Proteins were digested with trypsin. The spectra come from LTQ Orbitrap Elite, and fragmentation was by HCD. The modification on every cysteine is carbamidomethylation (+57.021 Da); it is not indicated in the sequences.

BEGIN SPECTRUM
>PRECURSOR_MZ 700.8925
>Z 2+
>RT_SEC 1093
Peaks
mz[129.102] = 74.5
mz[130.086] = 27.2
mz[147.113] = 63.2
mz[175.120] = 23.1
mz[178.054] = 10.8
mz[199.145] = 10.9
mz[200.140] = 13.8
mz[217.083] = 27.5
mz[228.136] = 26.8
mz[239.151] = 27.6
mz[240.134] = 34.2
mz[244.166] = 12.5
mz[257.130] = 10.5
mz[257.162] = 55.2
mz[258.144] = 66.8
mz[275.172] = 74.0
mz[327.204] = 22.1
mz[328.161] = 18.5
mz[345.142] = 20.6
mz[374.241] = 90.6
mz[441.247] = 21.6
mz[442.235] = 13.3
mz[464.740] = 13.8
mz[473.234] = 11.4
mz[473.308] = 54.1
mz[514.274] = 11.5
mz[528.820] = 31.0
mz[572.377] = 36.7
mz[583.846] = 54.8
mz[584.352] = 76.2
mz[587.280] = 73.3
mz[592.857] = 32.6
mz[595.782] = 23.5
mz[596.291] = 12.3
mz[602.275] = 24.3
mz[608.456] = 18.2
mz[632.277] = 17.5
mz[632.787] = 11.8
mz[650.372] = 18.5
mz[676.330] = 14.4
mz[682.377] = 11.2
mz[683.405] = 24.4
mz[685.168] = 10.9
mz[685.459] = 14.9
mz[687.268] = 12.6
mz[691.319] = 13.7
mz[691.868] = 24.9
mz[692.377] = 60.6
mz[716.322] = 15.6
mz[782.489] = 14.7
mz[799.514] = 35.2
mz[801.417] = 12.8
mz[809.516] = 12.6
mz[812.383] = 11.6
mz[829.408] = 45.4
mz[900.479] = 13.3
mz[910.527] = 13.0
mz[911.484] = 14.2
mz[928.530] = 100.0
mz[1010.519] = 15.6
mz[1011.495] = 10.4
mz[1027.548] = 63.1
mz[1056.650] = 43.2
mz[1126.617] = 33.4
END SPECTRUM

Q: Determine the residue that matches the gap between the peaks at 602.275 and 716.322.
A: Gap 114.047: asparagine (N), residue mass 114.043.

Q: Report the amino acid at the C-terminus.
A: Lysine, symbol K.

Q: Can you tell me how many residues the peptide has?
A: 12 residues.

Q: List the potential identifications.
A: TDQKENIVVVQK (confident)

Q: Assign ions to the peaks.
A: y1+ 147.113 | y2+ 275.172 | y3+ 374.241 | y4+ 473.308 | y5+ 572.377 | y6+ 685.459 | y7+ 799.514 | y8+ 928.530 | y9+ 1056.650 | y9++ 528.820 | y10++ 592.857 | y11++ 650.372 | b2+ 217.083 | b3+ 345.142 | b4+ 473.234 | b5+ 602.275 | b6+ 716.322 | b7+ 829.408 | b8++ 464.740 | b9+ 1027.548 | b9++ 514.274 | b10+ 1126.617 | y1-H2O+ 129.102 | y1-NH3+ 130.086 | y2-H2O+ 257.162 | y2-NH3+ 258.144 | y7-NH3+ 782.489 | y8-H2O+ 910.527 | y10-H2O++ 583.846 | y10-NH3++ 584.352 | b7-NH3+ 812.383 | b9-NH3+ 1010.519 | a7+ 801.417 | prec-NH3++ 692.377 | internal VV 199.145 | internal NI-CO 200.140 | internal NI 228.136 | internal NIV 327.204

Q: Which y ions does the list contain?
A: y1, y2, y3, y4, y5, y6, y7, y8, y9, y10 and y11.

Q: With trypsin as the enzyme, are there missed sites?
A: n = 1; after K4.

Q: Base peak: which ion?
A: m/z 928.530: y8+, the last 8 residues (ENIVVVQK), charge 1+.